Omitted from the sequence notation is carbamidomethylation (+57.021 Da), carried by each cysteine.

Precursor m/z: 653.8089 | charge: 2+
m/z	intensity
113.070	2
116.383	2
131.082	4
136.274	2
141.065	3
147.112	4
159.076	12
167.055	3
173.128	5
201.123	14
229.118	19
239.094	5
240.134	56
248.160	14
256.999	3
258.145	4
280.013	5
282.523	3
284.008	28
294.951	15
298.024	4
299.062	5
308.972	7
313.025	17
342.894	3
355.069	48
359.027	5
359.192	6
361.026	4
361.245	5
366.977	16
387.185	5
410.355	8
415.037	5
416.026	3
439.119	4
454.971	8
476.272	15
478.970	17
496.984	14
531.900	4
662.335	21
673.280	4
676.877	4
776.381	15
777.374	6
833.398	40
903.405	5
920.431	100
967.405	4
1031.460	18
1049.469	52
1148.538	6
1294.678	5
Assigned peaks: 131.082 [a2]; 141.065 [b2-H2O]; 147.112 [y1]; 159.076 [b2]; 173.128 [internal-TV-CO]; 201.123 [internal-TV]; 229.118 [internal-VE]; 240.134 [b3-H2O]; 248.160 [y2]; 258.145 [b3]; 359.192 [a4]; 361.245 [y3]; 387.185 [b4]; 476.272 [y4]; 662.335 [y6]; 776.381 [y7]; 833.398 [y8]; 903.405 [y9-NH3]; 920.431 [y9]; 1031.460 [y10-H2O]; 1049.469 [y10]; 1148.538 [y11]
Call: GTVESGNGEDLTK
Confidence: 99%
Molecular formula: C52H87N15O24
Calculated monoisotopic mass: 1305.6048 Da
Error: -1.2 ppm
Protein: Lariat debranching enzyme (DBR1, Q9UK59)
Position in protein: 495-507
Organism: Homo sapiens
Neutral mass: 1305.603 Da

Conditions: Species sampled: Homo sapiens. For these spectra the fragmentation method was HCD.